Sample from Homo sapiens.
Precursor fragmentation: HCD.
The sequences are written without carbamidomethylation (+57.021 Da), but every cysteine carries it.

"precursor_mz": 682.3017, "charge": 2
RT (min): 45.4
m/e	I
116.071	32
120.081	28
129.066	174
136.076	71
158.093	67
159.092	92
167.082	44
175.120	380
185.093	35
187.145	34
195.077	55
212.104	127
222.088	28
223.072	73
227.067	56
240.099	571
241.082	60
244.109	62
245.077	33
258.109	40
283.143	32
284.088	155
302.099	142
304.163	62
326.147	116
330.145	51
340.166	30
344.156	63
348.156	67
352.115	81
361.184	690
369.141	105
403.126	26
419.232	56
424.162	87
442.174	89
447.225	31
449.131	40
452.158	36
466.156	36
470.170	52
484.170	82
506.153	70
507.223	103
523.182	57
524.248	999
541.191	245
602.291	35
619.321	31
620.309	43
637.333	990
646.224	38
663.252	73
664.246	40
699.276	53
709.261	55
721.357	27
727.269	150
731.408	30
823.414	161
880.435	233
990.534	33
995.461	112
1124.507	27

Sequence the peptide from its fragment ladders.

With m/z 682.3017 and charge 2+, the precursor has a neutral mass of 1362.589 Da.

y ions: C-terminus first, starting mass water plus a proton (19.018):
y1 175.120: +156.102 = R
y2 304.163: +129.043 = E
y3 361.184: +57.021 = G
y4 524.248: +163.064 = Y
y5 637.333: +113.085 = L/I
y6 823.414: +186.081 = W
y7 880.435: +57.021 = G
y8 995.461: +115.026 = D
y9 1124.507: +129.046 = E
From the last y ion up to MH+: 239.09 = an unread stretch

b ladder, read from the N-terminal end, beginning with a proton (1.007):
b(n) 240.099: +239.092 = an unread stretch
b(n) 369.141: +129.042 = E
b(n) 484.170: +115.029 = D
b(n) 541.191: +57.021 = G
b(n) 727.269: +186.078 = W

From these steps alone: <gap 239.092>EDGWLYGER. L = Leu or Ile.

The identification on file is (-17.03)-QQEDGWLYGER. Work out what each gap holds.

- (-17.03)-QQ: calculated 239.091, observed 239.092
Whole peptide: calculated 1362.584 Da, measured 1362.589.

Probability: 99%
What each peak is: 136.076: immonium Y, 158.093: y1-NH3, 159.092: immonium W, 175.120: y1, 212.104: a2, 222.088: b2-H2O, 223.072: b2-NH3, 227.067: int ED-H2O, 240.099: b2, 244.109: int GW, 245.077: int ED, 258.109: int QE, 284.088: int EDG-H2O, 302.099: int EDG, 304.163: y2, 344.156: y3-NH3, 352.115: b3-NH3, 361.184: y3, 369.141: b3, 466.156: b4-H2O, 484.170: b4, 507.223: y4-NH3, 523.182: b5-H2O, 524.248: y4, 541.191: b5, 619.321: y5-H2O, 620.309: y5-NH3, 637.333: y5, 699.276: a6, 709.261: b6-H2O, 727.269: b6, 823.414: y6, 880.435: y7, 995.461: y8, 1124.507: y9